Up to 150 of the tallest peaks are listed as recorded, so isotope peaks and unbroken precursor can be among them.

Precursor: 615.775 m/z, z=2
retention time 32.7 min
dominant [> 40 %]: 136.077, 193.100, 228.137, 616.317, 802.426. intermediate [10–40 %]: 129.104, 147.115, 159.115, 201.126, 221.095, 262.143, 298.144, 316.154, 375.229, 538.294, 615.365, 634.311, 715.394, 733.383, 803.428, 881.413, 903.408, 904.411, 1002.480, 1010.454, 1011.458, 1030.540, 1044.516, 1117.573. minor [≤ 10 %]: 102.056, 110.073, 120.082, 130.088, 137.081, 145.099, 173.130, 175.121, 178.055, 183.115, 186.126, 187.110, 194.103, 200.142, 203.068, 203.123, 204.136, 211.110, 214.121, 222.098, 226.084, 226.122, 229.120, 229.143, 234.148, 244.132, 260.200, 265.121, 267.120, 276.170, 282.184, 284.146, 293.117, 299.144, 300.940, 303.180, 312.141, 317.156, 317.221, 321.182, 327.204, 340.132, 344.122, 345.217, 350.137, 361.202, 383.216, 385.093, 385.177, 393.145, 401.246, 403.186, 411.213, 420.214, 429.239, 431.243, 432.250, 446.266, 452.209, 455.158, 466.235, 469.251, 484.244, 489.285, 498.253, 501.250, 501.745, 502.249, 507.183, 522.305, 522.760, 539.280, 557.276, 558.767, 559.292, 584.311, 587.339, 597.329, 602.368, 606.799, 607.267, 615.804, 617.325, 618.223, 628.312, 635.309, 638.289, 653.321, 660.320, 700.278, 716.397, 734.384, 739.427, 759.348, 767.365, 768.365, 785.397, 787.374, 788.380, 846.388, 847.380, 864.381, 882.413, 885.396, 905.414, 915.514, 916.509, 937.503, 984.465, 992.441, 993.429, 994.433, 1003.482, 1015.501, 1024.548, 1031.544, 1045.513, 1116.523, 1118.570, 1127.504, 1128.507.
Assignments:
147.115	y1 +K
262.143	y2 +D
375.229	y3 +I
538.294	y4 +Y
653.321	y5 +D
767.365	y6 +N
881.413	y7 +N
1010.454	y8 +E
221.095	b2 +GY
350.137	b3 +E
129.104	y1-H2O
130.088	y1-NH3
244.132	y2-H2O
864.381	y7-NH3
992.441	y8-H2O
993.429	y8-NH3
193.100	a2
607.267	prec-NH3++
344.122	internal NND
393.145	internal NDY
102.056	immonium E
136.077	immonium Y
137.081	immonium Y isotope
194.103	a2 isotope
222.098	b2 isotope
768.365	y6 isotope
882.413	y7 isotope
994.433	y8-NH3 isotope
1011.458	y8 isotope
Top candidate: GYENNDYIDK, 99%
Mods: none
Chemical formula: C53H75N13O21
Calculated mass: 1229.5200 Da
Bond coverage: 8 of 9
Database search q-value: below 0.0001
Taxon: Leuconostoc gelidum
Likely co-fragmented peptide: ISDISVGQQQR (2+, m/z 615.83): y1 175.121, b2 201.126, y2 303.180, b3 316.154, b4 429.239, y3 431.243, y6 715.394, y7 802.426, y8 915.514, y9 1030.540, y10 1117.573

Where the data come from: Experimental condition: material: bacterial cells; medium: meat simulation medium; time: exponential growth phase. The protease used was trypsin. Fragmentation by HCD; spectra measured on Q Exactive HF-X.